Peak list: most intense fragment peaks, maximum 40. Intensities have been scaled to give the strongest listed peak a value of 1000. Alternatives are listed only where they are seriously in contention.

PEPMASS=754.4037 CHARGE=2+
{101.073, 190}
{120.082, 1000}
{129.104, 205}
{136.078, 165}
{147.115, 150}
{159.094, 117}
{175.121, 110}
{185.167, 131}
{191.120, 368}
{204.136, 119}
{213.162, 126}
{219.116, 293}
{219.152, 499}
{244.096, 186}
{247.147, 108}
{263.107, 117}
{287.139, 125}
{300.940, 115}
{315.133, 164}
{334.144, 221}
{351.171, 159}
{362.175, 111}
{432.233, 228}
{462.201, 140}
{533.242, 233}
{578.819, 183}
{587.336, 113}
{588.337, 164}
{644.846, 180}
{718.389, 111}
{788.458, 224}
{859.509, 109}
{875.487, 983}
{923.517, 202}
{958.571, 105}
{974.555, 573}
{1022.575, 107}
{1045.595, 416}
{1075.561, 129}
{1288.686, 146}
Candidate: TGQQAVFAVLQM[Oxidation]AK
Estimated probability: 90%
Modified residues: oxidation on M12
Molecular formula: C66H110N18O20S
Error: +4.2 ppm
Matched intensity: 20%
Backbone bonds with an ion: 4 of 13
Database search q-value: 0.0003
Order taken from the database: T1-Q3, Q4-A5, F7-A13
Labelled peaks:
120.082	F immonium
923.517	y8
147.115	y1
287.139	b3
859.509	y8-CH4SO
1022.575	y9
958.571	y9-CH4SO

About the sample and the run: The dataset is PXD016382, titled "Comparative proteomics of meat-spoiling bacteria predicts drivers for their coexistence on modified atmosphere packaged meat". Sample conditions: material: bacterial cells; medium: meat simulation medium; time: exponential growth phase. Proteolysis was carried out with trypsin. MS2 spectra: HCD, acquired on Q Exactive HF-X.